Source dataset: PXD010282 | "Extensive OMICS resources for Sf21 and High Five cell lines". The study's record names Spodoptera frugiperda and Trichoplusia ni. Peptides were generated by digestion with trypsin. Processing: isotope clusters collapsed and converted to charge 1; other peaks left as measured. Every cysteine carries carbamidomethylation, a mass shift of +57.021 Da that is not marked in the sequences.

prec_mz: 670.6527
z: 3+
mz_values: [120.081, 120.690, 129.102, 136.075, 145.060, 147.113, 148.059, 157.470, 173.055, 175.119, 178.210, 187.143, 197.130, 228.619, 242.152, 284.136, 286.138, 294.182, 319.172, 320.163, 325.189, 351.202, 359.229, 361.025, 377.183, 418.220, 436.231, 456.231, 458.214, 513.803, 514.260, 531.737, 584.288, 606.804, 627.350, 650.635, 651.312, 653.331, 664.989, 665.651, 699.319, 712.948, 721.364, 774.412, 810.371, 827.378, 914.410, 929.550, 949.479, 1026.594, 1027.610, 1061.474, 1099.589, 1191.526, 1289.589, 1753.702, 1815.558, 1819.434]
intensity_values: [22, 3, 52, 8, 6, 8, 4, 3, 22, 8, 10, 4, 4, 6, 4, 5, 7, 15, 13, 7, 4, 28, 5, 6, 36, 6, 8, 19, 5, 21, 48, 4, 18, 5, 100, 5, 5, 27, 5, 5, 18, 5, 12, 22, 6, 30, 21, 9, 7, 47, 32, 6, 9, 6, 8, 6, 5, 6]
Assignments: {"120.081": "Imm-F", "145.060": "a1", "173.055": "b1", "175.119": "y1", "228.619": "y4++", "284.136": "y5-NH3++", "286.138": "b2", "319.172": "y3", "436.231": "internal LANH", "456.231": "y4", "584.288": "y5", "699.319": "y6", "721.364": "b6", "827.378": "y7", "914.410": "y8", "949.479": "b8", "1061.474": "y9", "1289.589": "y11"}
Hits:
* (carb)-ELANHIVEFSQDQHGSR 0.90
Elemental formula: C84H128N28O30
Share of listed intensity explained: 29%
Bond coverage: 11 of 16
Stretches of unproven order: A3-I6, V7-E8, G15-S16